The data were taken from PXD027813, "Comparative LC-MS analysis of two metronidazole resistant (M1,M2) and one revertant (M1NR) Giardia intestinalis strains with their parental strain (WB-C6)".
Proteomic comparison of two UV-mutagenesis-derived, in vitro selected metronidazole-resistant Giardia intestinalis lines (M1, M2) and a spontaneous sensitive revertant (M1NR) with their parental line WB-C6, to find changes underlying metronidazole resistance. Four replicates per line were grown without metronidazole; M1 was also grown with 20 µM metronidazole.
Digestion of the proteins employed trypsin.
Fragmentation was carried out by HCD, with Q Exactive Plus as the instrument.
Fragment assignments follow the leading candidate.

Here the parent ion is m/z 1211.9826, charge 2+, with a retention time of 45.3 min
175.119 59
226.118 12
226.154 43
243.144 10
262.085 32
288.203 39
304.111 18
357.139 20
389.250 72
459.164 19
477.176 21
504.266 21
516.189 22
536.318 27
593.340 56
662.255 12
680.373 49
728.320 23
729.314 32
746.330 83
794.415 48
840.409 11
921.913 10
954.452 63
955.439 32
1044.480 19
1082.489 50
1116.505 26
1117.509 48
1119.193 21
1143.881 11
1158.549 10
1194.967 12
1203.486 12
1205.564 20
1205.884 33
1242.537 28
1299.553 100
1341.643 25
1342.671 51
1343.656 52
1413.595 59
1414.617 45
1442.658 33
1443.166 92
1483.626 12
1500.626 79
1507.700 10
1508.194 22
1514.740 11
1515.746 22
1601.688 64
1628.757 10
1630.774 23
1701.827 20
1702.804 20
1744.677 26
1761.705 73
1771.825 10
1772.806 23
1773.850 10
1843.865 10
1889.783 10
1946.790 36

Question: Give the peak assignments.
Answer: 175.119 = y1, 288.203 = y2, 389.250 = y3, 536.318 = y4, 593.340 = y5, 680.373 = y6, 794.415 = y7, 954.452 = y8, 1242.537 = y10, 1299.553 = y11, 1413.595 = y12, 1500.626 = y13, 1601.688 = y14, 1761.705 = y15, 1889.783 = y16, 1946.790 = y17, 262.085 = b2, 477.176 = b5, 662.255 = b7, 1744.677 = y15-NH3, 459.164 = b5-H2O, 516.189 = b6-H2O

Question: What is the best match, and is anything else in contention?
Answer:
* TC(+57.02)SGAGQC(+57.02)TSNGC(+57.02)QC(+57.02)NSGFTLR | 0.99

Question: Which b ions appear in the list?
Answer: b2, b5 and b7.

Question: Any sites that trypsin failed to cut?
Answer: Zero.

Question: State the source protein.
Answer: High cysteine membrane protein Group 1 (GL50803_0015317, A8BRY1, Giardia intestinalis), residues 393 to 414.

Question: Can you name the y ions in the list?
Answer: y1, y2, y3, y4, y5, y6, y7, y8, y10, y11, y12, y13, y14, y15, y16 and y17.